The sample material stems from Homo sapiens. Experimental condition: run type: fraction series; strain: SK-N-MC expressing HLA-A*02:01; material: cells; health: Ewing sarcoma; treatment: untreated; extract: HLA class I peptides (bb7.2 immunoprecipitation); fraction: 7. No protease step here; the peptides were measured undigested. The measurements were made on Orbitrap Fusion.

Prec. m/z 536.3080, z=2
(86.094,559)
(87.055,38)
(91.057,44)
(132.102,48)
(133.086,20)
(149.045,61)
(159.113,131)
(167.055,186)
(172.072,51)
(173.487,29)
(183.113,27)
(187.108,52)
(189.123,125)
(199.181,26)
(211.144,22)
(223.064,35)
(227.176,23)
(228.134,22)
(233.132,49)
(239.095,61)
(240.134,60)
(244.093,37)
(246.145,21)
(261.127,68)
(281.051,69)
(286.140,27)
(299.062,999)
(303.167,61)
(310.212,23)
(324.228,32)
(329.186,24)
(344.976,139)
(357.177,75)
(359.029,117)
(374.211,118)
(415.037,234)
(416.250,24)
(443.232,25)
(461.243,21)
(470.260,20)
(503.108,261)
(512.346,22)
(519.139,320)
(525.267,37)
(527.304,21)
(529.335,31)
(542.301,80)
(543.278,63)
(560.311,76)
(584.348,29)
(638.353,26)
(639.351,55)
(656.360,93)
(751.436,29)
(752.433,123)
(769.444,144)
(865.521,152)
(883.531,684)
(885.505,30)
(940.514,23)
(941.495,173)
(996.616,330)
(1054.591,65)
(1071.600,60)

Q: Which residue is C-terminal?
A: Leucine or isoleucine [L/I].

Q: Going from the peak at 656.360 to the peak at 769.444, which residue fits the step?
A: Peak-to-peak difference 113.084; matches leucine or isoleucine (L/I), residue mass 113.084.

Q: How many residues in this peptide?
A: A total of 10 residues.

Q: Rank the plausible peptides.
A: SVINELIGNL (confident)

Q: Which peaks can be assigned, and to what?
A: 86.094 [imm L/I]; 769.444 [b7]; 159.113 [a2]; 656.360 [b6]; 357.177 [int INE]; 543.278 [b5]; 303.167 [y3]; 1071.600 [prec]; 187.108 [b2]; 132.102 [y1]; 87.055 [imm N]; 525.267 [b5-H2O]; 529.335 [y5]; 885.505 [y8]; 751.436 [b7-H2O]; 286.140 [y3-NH3]; 638.353 [b6-H2O]; 416.250 [y4]; 940.514 [b9]; 228.134 [y2-H2O]; 246.145 [y2]; 527.304 [prec-H2O²⁺]; 470.260 [int INEL]